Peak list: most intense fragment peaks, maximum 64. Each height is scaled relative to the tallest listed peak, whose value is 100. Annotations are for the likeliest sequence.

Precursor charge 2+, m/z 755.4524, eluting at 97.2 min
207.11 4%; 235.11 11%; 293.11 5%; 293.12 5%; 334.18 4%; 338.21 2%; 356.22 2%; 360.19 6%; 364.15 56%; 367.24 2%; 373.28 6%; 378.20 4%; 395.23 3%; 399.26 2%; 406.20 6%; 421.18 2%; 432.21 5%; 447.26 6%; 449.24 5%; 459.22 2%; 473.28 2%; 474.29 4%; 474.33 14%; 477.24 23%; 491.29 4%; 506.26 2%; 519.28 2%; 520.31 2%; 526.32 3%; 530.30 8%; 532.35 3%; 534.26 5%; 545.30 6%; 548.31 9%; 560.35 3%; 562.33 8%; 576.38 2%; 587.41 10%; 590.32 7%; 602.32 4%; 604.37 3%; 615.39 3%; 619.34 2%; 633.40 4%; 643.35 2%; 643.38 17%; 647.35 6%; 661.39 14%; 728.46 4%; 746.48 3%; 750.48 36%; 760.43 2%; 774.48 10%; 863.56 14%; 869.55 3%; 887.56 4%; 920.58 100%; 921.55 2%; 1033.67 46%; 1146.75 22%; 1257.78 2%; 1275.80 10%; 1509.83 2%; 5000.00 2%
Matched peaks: {"373.28": "y3 +LLK", "474.33": "y4 +T", "587.41": "y5 +L", "750.48": "y6 +Y", "863.56": "y7 +I", "920.58": "y8 +G", "1033.67": "y9 +L", "1146.75": "y10 +L", "1275.80": "y11 +E", "235.11": "b2 +AY", "364.15": "b3 +E", "477.24": "b4 +L", "590.32": "b5 +L", "647.35": "b6 +G", "760.43": "b7 +I", "1257.78": "y11-H2O", "459.22": "b4-H2O", "207.11": "a2", "449.24": "a4", "562.33": "a5", "293.11": "YE internal", "334.18": "GIY internal", "338.21": "ELL-H2O internal", "356.22": "ELL internal", "360.19": "YLT-H2O internal", "378.20": "YLT internal", "406.20": "YEL internal", "447.26": "LGIY internal", "491.29": "IYLT internal", "519.28": "YELL internal"}
Proposed sequence: AYELLGIYLTLLK (0.99)
Modifications: none
Monoisotopic mass: 1508.8854 Da
Precursor error: +3.2 ppm
Intensity explained: 74%
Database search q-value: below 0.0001

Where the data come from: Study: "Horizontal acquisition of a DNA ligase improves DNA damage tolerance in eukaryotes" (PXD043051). Taxon: Adineta vaga. Recorded for this sample: material: whole animal soluble protein extract. The proteins were cleaved with trypsin. Acquisition instrument: timsTOF Pro.